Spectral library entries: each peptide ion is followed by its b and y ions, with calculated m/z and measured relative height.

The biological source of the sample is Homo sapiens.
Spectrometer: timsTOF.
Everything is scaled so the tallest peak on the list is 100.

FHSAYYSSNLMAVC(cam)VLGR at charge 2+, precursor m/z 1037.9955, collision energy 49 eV
285.135	60	b2
372.167	56	b3
443.204	69	b4
444.293	100	y4
604.324	5	y5
606.267	33	b5
703.392	25	y6
769.330	28	b6
774.429	31	y7
856.362	18	b7
905.470	20	y8
1018.554	29	y9
1057.437	43	b9
1132.597	5	y10
1170.521	35	b10
1301.562	22	b11
1306.661	14	y12
1372.599	30	b12

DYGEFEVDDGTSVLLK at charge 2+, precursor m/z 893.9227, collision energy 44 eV
260.197	38	y2
336.119	38	b3
373.281	30	y3
465.162	100	b4
559.381	40	y5
612.230	31	b5
717.451	47	y7
741.273	23	b6
832.477	30	y8
840.341	20	b7
947.504	20	y9
1046.573	51	y10
1175.615	13	y11
1322.684	5	y12

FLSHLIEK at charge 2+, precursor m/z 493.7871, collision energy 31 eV
276.155	22	y2
389.239	23	y3
485.251	24	b4
502.324	43	y4
598.335	38	b5
639.382	60	y5
711.419	49	b6
726.414	100	y6
839.499	12	y7
840.461	24	b7

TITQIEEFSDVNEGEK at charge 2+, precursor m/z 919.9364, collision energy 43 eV
316.187	59	b3
462.219	22	y4
557.329	75	b5
576.262	77	y5
675.331	100	y6
790.358	20	y7
815.415	12	b7
877.390	45	y8
1024.458	60	y9
1153.501	42	y10
1164.542	48	b10
1282.543	22	y11

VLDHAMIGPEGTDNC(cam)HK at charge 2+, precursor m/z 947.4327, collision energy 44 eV
444.202	40	y3
536.283	46	b5
558.245	60	y4
667.323	70	b6
774.320	38	y6
780.407	100	b7
831.341	44	y7
837.429	12	b8
1057.437	58	y9
1063.524	54	b10
1114.458	40	y10
1227.542	52	y11

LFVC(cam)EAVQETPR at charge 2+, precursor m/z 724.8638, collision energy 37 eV
272.172	67	y2
373.219	78	y3
502.262	69	y4
630.321	23	y5
720.339	60	b6
729.389	47	y6
800.426	45	y7
819.407	100	b7
929.469	48	y8
1089.499	42	y9
1188.568	37	y10

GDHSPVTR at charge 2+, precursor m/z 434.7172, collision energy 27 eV
276.167	35	y2
310.115	39	b3
397.147	22	b4
472.288	100	y4
494.199	17	b5
559.320	91	y5
593.268	18	b6
696.379	13	y6

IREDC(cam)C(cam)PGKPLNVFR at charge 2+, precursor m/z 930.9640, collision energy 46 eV
270.192	66	b2
514.262	100	b4
834.323	32	b6
930.552	51	y8
988.398	36	b8
1027.605	54	y9

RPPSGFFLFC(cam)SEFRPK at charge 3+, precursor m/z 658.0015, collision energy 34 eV
244.166	5	y2
274.171	11	y4^2+
321.672	9	b6^2+
338.692	6	y5^2+
382.208	11	y6^2+
395.206	21	b7^2+
400.267	7	y3
438.246	8	b4
451.748	13	b8^2+
462.224	21	y7^2+
495.267	23	b5
525.282	20	b9^2+
535.758	36	y8^2+
547.335	40	y4
592.300	10	y9^2+
605.297	12	b10^2+
642.336	100	b6
648.813	8	b11^2+
676.378	28	y5
739.368	8	y11^2+
763.410	73	y6
789.404	86	b7
859.922	4	y14^2+
864.919	10	b14^2+
902.488	88	b8
908.448	6	y15^2+
923.440	8	y7
1049.557	11	b9
1070.509	43	y8
1183.593	15	y9
1209.587	5	b10
1330.661	2	y10
1425.662	4	b12